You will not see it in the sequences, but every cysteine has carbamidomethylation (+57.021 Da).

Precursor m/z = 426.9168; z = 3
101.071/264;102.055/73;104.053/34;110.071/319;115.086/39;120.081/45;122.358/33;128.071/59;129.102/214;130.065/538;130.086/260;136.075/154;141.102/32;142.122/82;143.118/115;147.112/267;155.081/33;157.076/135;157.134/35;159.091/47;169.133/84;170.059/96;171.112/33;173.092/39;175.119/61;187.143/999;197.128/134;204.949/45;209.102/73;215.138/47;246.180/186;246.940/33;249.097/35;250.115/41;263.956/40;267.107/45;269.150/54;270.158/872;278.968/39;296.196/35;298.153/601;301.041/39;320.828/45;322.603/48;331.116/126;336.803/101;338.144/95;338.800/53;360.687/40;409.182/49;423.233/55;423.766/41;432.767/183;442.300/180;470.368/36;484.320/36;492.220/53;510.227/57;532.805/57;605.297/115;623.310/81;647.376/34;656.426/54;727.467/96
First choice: TIAEHATIPVVK
Confidence in the match: 99%
Mods: none
Formula: C58H99N15O17
Monoisotopic mass: 1277.7343 Da
Explained intensity: 44%
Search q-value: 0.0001
Measured neutral mass: 1277.729 Da
Residues the ladder does not order: T1-I2, A3-E4, T7-I8, P9-V10
Annotation: 187.143 a2, 110.071 Imm-H, 147.112 y1, 130.086 y1-NH3, 129.102 y1-H2O, 246.180 y2, 432.767 y8(2+), 442.300 y4, 197.128 b2-H2O, 605.297 b6-H2O, 727.467 y7, 338.144 internal AEH, 623.310 b6, 102.055 Imm-E, 532.805 y10(2+), 423.233 internal HATI, 656.426 y6, 409.182 internal AEHA, 215.138 b2, 296.196 internal PVV

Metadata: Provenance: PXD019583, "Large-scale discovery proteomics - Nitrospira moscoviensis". Material from Nitrospira moscoviensis was analysed. Sample details: run type: fraction series; strain: M-1; genome: NZ_CP011801.1; material: cells; medium: NOB mineral salts medium with nitrite; setting: membrane bioreactor, steady state; extract: soluble protein fraction, high pH reversed-phase fractionated; fraction: high pH fraction 4. The proteins were cleaved with trypsin. MS instrument: Q Exactive.